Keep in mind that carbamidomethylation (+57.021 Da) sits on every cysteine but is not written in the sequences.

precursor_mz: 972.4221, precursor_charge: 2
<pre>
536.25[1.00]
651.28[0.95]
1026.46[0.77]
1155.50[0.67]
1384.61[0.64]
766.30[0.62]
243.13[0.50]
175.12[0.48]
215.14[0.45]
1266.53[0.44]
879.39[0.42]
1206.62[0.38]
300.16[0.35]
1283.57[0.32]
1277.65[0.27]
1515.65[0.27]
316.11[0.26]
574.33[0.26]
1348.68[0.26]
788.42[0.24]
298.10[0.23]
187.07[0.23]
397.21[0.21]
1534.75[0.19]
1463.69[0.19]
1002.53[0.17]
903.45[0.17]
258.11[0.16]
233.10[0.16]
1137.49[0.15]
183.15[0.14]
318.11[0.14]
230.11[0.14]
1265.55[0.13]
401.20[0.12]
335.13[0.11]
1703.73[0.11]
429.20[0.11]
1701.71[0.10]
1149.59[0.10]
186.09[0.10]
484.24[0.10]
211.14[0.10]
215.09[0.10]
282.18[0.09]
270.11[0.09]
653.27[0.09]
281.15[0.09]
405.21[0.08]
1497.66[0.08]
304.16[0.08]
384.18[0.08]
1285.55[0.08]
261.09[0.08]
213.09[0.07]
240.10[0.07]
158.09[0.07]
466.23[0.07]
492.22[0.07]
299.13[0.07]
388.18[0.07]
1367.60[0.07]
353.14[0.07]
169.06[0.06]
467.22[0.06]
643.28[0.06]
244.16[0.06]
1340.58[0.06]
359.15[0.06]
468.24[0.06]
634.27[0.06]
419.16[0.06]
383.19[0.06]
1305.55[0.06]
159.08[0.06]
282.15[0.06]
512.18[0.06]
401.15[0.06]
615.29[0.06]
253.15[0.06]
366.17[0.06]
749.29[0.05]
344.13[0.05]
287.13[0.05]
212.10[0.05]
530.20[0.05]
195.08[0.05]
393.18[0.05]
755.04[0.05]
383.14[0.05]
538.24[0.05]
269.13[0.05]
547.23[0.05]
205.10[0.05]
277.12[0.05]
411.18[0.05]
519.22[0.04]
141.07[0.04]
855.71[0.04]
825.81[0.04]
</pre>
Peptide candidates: {"LEGEMTQEFIDDMTER": "99%"}
Mods: none
Molecular formula: C80H126N20O32S2
Explained intensity: 68%
Bonds covered: 14 of 15
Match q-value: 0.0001
Protein match: Serine/threonine-protein phosphatase (MMYC01_203487, A0A175W409)
Location: 160-175
Measured neutral mass: 1942.830 Da
Order not fixed by the main ion series: L1-E2
Assignments:
m/z 175.12: y1
m/z 304.16: y2
m/z 405.21: y3
m/z 536.25: y4
m/z 651.28: y5
m/z 766.30: y6
m/z 879.39: y7
m/z 1026.46: y8
m/z 1155.50: y9
m/z 1283.57: y10
m/z 1384.61: y11
m/z 1515.65: y12
m/z 1701.71: y14
m/z 243.13: b2
m/z 300.16: b3
m/z 429.20: b4
m/z 158.09: y1-NH3
m/z 287.13: y2-NH3
m/z 388.18: y3-NH3
m/z 519.22: y4-NH3
m/z 1137.49: y9-H2O
m/z 1265.55: y10-H2O
m/z 1266.53: y10-NH3
m/z 1367.60: y11-NH3
m/z 1497.66: y12-H2O
m/z 282.15: b3-H2O
m/z 411.18: b4-H2O
m/z 643.28: b6-H2O
m/z 215.14: a2
m/z 401.20: a4
m/z 159.08: EG-CO internal
m/z 169.06: EG-H2O internal
m/z 187.07: EG internal
m/z 205.10: MT-CO internal
m/z 212.10: TQ-H2O internal
m/z 215.09: MT-H2O internal
m/z 230.11: TQ internal
m/z 233.10: MT internal
m/z 240.10: QE-H2O internal
m/z 258.11: QE internal
m/z 261.09: EM internal
m/z 277.12: EF internal
m/z 298.10: EGE-H2O internal
m/z 316.11: EGE internal
m/z 318.11: GEM internal
m/z 359.15: TQE internal
m/z 419.16: GEMT internal

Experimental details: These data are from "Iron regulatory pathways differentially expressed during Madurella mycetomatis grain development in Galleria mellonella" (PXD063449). In terms of species, the sample is from Madurella mycetomatis. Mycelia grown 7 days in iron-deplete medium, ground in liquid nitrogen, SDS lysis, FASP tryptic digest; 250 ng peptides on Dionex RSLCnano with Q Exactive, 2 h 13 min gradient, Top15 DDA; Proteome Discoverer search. The peptides result from digestion with trypsin. Precursors were fragmented using HCD; instrument: Q Exactive.